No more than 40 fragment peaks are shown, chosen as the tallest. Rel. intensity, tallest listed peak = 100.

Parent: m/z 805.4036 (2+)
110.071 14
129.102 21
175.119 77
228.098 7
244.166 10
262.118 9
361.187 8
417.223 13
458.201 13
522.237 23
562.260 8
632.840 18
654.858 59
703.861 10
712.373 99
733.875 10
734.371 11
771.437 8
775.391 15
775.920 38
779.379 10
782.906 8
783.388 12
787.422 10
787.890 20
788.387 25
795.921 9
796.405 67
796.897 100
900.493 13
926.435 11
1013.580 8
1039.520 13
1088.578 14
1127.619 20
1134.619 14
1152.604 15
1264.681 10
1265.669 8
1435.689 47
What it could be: {"GEDRIIFKETMDR": 0.99}
Chemical formula: C68H112N20O23S
Theoretical neutral mass: 1608.7930 Da
Mass error: -0.2 ppm
Protein match: Carbamoyl phosphate synthase large chain (carB, B2UPH5)
Organism: Akkermansia muciniphila
Order not shown by the fragments: G1-E2, K8-E9, T10-D12
Interpreted peaks: precursor-NH3²⁺ 796.897 | y11²⁺ 712.373 | y1 175.119 | precursor-H2O²⁺ 796.405 | y10²⁺ 654.858 | b12 1435.689 | y4 522.237 | y9 1152.604 | b9 1088.578 | y9-H2O 1134.619 | y8 1039.520 | b4 458.201 | y7 926.435 | y6 779.379 | y11-NH3²⁺ 703.861

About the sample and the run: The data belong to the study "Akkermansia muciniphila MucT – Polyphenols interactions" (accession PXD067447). Sample species: Akkermansia muciniphila ATCC BAA-835. Sample conditions: strain: MucT (ATCC BAA-835); material: cells; medium: basal medium; treatment: vehicle control; time: 21 h. Proteins were subjected to digestion with trypsin. Run on Orbitrap Exploris 480, fragmented with HCD.